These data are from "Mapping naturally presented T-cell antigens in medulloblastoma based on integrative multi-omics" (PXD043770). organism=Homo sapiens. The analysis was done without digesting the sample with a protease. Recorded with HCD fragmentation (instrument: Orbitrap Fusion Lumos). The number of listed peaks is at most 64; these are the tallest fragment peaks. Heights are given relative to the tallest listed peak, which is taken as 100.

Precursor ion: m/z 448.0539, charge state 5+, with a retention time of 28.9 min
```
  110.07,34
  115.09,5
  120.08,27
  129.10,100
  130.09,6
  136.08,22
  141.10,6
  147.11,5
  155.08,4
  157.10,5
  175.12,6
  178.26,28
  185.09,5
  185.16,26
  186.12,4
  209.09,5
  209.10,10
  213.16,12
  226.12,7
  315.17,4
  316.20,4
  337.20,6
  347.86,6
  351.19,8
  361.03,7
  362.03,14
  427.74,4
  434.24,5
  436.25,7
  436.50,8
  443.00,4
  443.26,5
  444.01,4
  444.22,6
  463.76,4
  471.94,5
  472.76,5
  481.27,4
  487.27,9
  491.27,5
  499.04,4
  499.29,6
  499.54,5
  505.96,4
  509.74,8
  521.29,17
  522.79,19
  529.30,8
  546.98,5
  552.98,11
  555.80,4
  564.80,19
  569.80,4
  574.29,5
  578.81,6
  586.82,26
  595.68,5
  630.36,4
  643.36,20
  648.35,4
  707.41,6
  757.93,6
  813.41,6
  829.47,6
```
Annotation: y1 175.12, y8++ 487.27, y9++ 522.79, y10++ 586.82, y11++ 643.36, y12++ 707.41, y12+++ 471.94, y13++ 757.93, y14+++ 529.30, y15+++ 552.98, y16+++ 595.68, b3 315.17, y3-H2O++ 186.12, b2-H2O 226.12, internal KAH 337.20, internal RGH 351.19, imm. H 110.07, imm. F 120.08
Peptide call: DKAHKAATKIQASFRGHITR, 99%
Modified residues: none; Molecular formula: C97H162N34O27; Calculated mass: 2235.2349 Da; Error: -0.8 ppm; Share of listed intensity explained: 33%; Bond coverage: 11 of 19; Source protein: Neuromodulin (GAP43, P17677); Measured neutral mass: 2235.233 Da